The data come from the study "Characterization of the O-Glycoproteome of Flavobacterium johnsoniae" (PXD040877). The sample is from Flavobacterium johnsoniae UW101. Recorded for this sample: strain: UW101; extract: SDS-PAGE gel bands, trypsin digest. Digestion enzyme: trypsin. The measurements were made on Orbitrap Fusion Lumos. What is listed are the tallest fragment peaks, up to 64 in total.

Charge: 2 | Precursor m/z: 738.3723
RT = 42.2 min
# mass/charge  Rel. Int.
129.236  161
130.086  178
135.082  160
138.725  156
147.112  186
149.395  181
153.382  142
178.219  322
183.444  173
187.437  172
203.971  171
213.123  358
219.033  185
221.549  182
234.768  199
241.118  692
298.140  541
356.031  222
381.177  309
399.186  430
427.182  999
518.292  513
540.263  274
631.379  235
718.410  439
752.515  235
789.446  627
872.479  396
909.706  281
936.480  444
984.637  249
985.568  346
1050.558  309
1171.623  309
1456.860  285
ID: [Delta:H(2)C(2)]-VDGELM[Oxidation]ASLGNSIK
ID confidence: very likely
Precursor error: -2.5 ppm
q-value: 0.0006
Protein match: GldL (gldL, A5FIS9)
Neutral mass: 1474.730 Da
Order not fixed by the main ion series: V1-D2, G10-I13
Assigned peaks: 130.086 [y1-NH3+], 147.112 [y1+], 213.123 [a2+], 241.118 [b2+], 298.140 [b3+], 399.186 [a4+], 427.182 [b4+], 518.292 [y5+], 540.263 [b5+], 631.379 [y6+], 718.410 [y7+], 789.446 [y8+], 872.479 [y9-CH4SO+], 936.480 [y9+], 985.568 [y10-CH4SO+], 1171.623 [y12-CH4SO+]